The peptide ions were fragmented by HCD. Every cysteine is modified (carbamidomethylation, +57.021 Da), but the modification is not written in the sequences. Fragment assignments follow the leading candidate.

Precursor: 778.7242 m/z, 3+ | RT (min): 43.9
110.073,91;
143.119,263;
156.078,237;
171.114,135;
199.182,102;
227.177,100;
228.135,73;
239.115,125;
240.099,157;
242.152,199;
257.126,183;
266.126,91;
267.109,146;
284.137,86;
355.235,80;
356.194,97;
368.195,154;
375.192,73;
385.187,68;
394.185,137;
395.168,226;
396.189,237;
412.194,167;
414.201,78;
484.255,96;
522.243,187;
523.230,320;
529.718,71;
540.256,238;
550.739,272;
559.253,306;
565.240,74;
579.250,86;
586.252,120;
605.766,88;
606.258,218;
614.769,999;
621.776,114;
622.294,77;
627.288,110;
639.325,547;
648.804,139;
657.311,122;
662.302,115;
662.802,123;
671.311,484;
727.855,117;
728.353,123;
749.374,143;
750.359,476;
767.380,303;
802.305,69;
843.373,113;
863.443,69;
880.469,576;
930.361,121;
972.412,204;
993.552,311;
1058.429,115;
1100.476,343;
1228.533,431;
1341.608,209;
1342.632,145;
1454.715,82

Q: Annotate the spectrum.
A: y_1 (156.078) | y_2 (284.137) | y_3 (412.194) | y_4 (540.256) | y_5 (639.325) | y_6 (767.380) | y_7 (880.469) | y_8 (993.552) | b_2 (171.114) | b_6 (627.288) | b_8 (843.373) | b_9 (972.412) | b_10 (1100.476) | b_10(2+) (550.739) | b_11 (1228.533) | b_11(2+) (614.769) | b_12 (1341.608) | b_12(2+) (671.311) | b_13(2+) (727.855) | y_2-H2O (266.126) | y_2-NH3 (267.109) | y_3-H2O (394.185) | y_3-NH3 (395.168) | y_4-H2O (522.243) | y_4-NH3 (523.230) | y_5-NH3 (622.294) | y_6-NH3 (750.359) | y_7-NH3 (863.443) | b_11-H2O(2+) (605.766) | b_11-NH3(2+) (606.258) | b_12-H2O(2+) (662.302) | b_12-NH3(2+) (662.802) | a_2 (143.119) | int(LL-CO) (199.182) | int(LL) (227.177) | int(QV) (228.135) | int(QL) (242.152) | int(QQ) (257.126) | int(QLL) (355.235) | int(QVQ) (356.194) | int(QQQ) (385.187) | int(QVQQ) (484.255) | H immonium (110.073) | b_13(2+) isotope (728.353)

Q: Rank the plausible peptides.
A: AVDGFHSEEQQLLLQVQQQH (almost certain)

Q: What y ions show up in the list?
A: y1, y2, y3, y4, y5, y6, y7 and y8.

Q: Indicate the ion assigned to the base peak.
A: The peak at m/z 614.769 comes from b_11(2+), that is, the first 11 residues (AVDGFHSEEQQ), charge 2+.

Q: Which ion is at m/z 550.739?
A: Peak at m/z 550.739, assigned b_10(2+): the first 10 residues (AVDGFHSEEQ), charge 2+.

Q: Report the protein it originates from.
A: Transcription initiation factor IIA subunit 1 (GTF2A1, P52655), residues 55 to 74.